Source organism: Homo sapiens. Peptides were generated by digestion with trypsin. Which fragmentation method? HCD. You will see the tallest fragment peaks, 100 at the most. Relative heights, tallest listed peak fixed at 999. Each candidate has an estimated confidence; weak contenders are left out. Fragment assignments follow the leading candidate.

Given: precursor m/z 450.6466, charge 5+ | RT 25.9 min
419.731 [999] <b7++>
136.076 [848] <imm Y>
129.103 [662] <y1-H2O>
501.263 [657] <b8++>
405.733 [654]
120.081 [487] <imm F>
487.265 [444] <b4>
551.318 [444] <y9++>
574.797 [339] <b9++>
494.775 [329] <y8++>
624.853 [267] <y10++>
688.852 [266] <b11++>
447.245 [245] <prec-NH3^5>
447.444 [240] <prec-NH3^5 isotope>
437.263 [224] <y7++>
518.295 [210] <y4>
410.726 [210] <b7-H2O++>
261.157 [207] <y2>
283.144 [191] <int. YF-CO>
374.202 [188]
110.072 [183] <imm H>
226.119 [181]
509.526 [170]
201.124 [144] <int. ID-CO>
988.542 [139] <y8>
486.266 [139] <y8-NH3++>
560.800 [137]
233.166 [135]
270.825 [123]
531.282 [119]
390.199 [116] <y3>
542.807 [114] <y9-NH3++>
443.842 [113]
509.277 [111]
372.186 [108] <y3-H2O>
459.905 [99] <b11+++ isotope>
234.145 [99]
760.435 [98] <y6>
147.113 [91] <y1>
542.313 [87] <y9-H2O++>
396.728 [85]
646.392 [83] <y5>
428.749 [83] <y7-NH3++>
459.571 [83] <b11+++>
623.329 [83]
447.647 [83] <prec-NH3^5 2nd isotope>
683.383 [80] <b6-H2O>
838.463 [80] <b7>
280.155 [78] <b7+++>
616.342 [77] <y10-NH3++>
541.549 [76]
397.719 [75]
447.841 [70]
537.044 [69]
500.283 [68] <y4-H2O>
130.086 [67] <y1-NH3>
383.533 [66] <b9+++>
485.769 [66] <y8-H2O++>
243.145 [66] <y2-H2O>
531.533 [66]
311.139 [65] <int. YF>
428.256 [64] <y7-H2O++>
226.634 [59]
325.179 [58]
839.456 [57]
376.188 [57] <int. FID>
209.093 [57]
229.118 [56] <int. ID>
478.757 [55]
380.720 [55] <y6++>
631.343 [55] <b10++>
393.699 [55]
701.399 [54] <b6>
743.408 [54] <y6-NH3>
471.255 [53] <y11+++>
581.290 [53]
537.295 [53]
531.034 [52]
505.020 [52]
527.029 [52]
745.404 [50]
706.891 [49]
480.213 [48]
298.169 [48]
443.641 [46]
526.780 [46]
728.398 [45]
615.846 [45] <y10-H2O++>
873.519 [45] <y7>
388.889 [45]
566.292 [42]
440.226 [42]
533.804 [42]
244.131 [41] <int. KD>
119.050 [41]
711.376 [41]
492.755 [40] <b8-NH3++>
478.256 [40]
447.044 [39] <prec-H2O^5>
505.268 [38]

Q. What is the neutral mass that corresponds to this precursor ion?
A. Using (m/z − 1.00728) × 5, the mass is 2248.197 Da.

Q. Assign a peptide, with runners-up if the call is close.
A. SKDRITHYFIDLNKKENK, probability 0.99

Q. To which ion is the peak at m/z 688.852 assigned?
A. m/z 688.852 is assigned as b11++, that is, the first 11 residues (SKDRITHYFID), charge 2+.

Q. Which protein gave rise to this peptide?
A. Phytanoyl-CoA hydroxylase-interacting protein-like (PHYHIPL, Q96FC7), residues 76 to 93.

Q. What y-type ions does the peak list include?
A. y1, y2, y3, y4, y5, y6, y7, y8, y9, y10 and y11.

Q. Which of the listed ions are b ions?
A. b4, b6, b7, b8, b9, b10 and b11.